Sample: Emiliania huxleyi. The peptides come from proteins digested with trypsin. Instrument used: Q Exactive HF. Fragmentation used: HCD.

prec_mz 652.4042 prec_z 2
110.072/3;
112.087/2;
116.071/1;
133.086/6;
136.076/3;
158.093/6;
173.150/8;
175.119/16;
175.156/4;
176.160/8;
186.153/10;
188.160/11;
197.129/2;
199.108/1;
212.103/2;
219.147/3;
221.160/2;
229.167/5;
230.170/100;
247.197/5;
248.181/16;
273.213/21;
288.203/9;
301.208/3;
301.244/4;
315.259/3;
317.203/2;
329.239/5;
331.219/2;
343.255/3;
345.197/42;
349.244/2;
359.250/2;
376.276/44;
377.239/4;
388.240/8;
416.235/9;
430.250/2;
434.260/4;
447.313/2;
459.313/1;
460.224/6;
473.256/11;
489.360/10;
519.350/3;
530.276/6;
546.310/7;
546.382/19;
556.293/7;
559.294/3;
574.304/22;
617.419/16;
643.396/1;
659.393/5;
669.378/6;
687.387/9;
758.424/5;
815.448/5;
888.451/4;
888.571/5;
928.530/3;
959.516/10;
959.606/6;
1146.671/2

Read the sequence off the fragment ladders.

The precursor sits at m/z 652.4042 with charge 2+, so the neutral mass is 1302.794 Da.

y series, read from the C-terminus, beginning at water plus a proton (19.018):
y1 376.276: +357.258 = K(+229.16)
y2 489.360: +113.084 = L/I
y3 546.382: +57.022 = G
y4 617.419: +71.037 = A
y? 888.571: +271.152 = a stretch of undetermined residues
y? 959.606: +71.035 = A
Remainder from the last y ion to MH+: 344.20 = D with the terminal +229.16

The b series goes from the N-terminus, and its starting value is a proton (1.007):
b1 345.197: +344.190 = D with the terminal +229.16
b2 416.235: +71.038 = A
b3 473.256: +57.021 = G
b4 574.304: +101.048 = T
b5 687.387: +113.083 = L/I
b6 758.424: +71.037 = A
b7 815.448: +57.024 = G
b8 928.530: +113.082 = L/I
Beyond the last b ion, up to the whole peptide (MH+, less water): 357.26 = K(+229.16)

Result: [+229.1629]-DAGTIAGLK[+229.1629], 1302.791 Da (calculated). Note that the steps do not separate L from I.

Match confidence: 99%
Peaks accounted for:
ion	m/z
y1 +K[+229.1629]	376.276
y2 +L	489.360
y3 +G	546.382
y4 +A	617.419
y7 +GTI	888.571
y8 +A	959.606
b1 +[+229.1629]-D	345.197
b2 +A	416.235
b3 +G	473.256
b4 +T	574.304
b5 +I	687.387
b6 +A	758.424
b7 +G	815.448
b8 +L	928.530
y1-NH3	359.250
b4-H2O	556.293
b5-H2O	669.378
a1	317.203
a2	388.240
a4	546.310
a5	659.393
precursor-H2O^2	643.396
whole tag	230.170